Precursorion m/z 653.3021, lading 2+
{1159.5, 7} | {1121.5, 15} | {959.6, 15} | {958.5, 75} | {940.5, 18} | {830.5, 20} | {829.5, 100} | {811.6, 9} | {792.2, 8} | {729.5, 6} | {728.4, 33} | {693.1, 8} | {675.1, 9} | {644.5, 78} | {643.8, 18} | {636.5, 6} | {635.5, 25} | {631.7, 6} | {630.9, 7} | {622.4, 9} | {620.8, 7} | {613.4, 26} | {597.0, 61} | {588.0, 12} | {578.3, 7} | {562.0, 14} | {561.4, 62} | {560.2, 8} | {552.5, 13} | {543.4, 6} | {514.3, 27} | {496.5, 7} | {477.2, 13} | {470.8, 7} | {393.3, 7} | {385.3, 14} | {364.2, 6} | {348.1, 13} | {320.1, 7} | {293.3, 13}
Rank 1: [Acetyl]-AAYETDVETHK
Est. probability: 0.99
Molecular formula: C56H84N14O22; Share of listed intensity explained: 78%
Fragment annotation:
385.3  y3 +THK
514.3  y4 +E
613.4  y5 +V
728.4  y6 +D
829.5  y7 +T
958.5  y8 +E
1121.5  y9 +Y
561.4  y9^2+
597.0  y10^2+ +A
348.1  b3 +[Acetyl]-AAY
477.2  b4 +E
578.3  b5 +T
1159.5  b10
940.5  y8-H2O
470.8  y8-H2O^2+
552.5  y9-H2O^2+
588.0  y10-H2O^2+
320.1  a3
644.5  precursor-H2O^2+
729.5  y6 isotope
830.5  y7 isotope
959.6  y8 isotope

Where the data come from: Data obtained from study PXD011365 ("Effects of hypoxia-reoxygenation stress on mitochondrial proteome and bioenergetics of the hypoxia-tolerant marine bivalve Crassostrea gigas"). Origin (species): Magallana gigas. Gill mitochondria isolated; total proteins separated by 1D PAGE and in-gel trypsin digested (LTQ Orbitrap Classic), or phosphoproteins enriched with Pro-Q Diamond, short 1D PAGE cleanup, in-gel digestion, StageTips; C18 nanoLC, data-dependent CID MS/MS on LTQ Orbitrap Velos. Recorded for this sample: material: gill mitochondria. Digestion protease: trypsin. Fragmentation type: CID. Fragment tolerance: 0.5 m/z.